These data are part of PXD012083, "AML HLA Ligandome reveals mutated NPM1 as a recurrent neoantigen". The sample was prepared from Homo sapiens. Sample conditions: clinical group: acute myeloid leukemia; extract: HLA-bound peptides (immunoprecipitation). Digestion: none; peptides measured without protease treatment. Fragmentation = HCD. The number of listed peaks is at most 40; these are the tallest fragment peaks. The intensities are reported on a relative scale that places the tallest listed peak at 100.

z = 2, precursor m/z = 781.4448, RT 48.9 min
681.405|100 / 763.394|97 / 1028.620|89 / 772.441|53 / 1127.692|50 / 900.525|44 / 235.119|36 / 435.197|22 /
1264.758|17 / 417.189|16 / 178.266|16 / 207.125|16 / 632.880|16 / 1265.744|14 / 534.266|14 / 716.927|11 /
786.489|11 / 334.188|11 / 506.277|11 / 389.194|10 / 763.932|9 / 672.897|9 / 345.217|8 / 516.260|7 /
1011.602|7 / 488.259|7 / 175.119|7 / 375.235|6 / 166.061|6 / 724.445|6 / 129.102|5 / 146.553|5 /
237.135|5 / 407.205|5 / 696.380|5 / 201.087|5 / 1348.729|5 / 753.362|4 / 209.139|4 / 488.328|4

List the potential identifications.
EAPHVKNNAIISLR
Conf.: confident, 99%
Alternatives: none

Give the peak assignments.
175.12	y1
201.09	b2
207.13	internal PH-CO
209.14	internal HV-CO
235.12	internal PH
237.14	internal HV
334.19	internal PHV
375.24	y3
407.21	a4
417.19	b4-H2O
435.20	b4
516.26	b5-H2O
534.27	b5
632.88	y11²⁺
672.90	y12-NH3²⁺
681.41	y12²⁺
716.93	y13²⁺
772.44	prec-H2O²⁺
786.49	y7
900.53	y8
1011.60	y9-NH3
1028.62	y9
1127.69	y10
1264.76	y11